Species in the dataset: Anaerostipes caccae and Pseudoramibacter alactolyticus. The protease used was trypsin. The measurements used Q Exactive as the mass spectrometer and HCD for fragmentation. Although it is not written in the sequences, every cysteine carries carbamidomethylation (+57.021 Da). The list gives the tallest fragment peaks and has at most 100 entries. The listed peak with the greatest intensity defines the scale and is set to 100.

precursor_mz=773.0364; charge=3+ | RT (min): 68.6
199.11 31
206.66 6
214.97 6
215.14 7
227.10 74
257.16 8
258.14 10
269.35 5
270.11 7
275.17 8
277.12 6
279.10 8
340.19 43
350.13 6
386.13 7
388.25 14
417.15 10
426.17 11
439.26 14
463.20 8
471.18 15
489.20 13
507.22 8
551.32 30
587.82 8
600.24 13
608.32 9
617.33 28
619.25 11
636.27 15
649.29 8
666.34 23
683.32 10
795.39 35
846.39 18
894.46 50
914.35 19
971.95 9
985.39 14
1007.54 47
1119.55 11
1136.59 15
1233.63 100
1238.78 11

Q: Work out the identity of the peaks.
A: y(2) 275.17 | y(3) 388.25 | y(4) 551.32 | y(5) 666.34 | y(6) 795.39 | y(7) 894.46 | y(8) 1007.54 | y(9) 1136.59 | y(10) 1233.63 | y(10)++ 617.33 | b(5) 489.20 | b(6) 636.27 | b(8) 914.35 | b(9) 985.39 | y(2)-H2O 257.16 | y(2)-NH3 258.14 | y(9)-NH3 1119.55 | y(10)-H2O++ 608.32 | b(3)-H2O 270.11 | b(5)-H2O 471.18 | int PE-CO 199.11 | int PE 227.10 | int YD 279.10 | int PEI 340.19 | int FYD 426.17 | int VPEI 439.26 | int PEIVED 683.32

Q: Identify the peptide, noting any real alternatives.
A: EASNSFYDAVPEIVEDYLQK (0.99)

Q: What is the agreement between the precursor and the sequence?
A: The expected m/z is 773.0339, making the error +3.3 ppm.

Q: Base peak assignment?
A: The peak at m/z 1233.63 belongs to y(10), i.e. the last 10 residues (PEIVEDYLQK), charge 1+.

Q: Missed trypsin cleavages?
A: No, none.

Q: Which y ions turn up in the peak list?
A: y2, y3, y4, y5, y6, y7, y8, y9 and y10.